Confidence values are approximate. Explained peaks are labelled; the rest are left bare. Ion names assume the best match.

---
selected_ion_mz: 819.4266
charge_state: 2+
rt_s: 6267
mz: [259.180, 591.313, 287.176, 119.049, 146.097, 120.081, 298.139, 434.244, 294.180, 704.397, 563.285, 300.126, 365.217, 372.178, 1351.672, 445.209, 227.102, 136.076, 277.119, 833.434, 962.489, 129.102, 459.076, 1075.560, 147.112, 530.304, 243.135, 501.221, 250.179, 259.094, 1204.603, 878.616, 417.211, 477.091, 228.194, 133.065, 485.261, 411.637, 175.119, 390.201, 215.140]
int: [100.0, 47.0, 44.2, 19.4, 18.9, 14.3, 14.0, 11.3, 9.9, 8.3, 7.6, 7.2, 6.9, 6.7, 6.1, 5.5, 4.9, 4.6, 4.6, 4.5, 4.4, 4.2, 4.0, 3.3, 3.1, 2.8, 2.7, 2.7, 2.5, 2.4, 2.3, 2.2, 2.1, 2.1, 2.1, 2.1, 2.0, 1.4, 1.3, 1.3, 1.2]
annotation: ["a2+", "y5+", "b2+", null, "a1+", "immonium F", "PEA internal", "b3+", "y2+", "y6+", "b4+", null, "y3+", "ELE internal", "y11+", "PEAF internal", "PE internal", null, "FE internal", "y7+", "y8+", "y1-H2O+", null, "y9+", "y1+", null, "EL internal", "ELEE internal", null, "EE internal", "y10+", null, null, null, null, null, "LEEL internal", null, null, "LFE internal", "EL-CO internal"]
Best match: (+26.02)-FLFELEELPEAFK
Conf.: 0.85
Alternatives: anything else, 0.15
Error: -0.1 ppm | Intensity explained: 86% | Precursor neutral mass: 1636.839 Da

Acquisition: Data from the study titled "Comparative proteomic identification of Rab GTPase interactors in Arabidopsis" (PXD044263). The sample material stems from Arabidopsis thaliana. Sample details: strain: Col-0; material: roots; treatment: naphthyl acetic acid; dose: 5 µM; time: 3 days after treatment (17 days growth); medium: 0.3x Murashige and Skoog, 1% sucrose, liquid; extract: anti-GFP co-immunoprecipitation of crosslinked microsomes. The digesting enzyme was trypsin. Spectra were acquired on Q Exactive.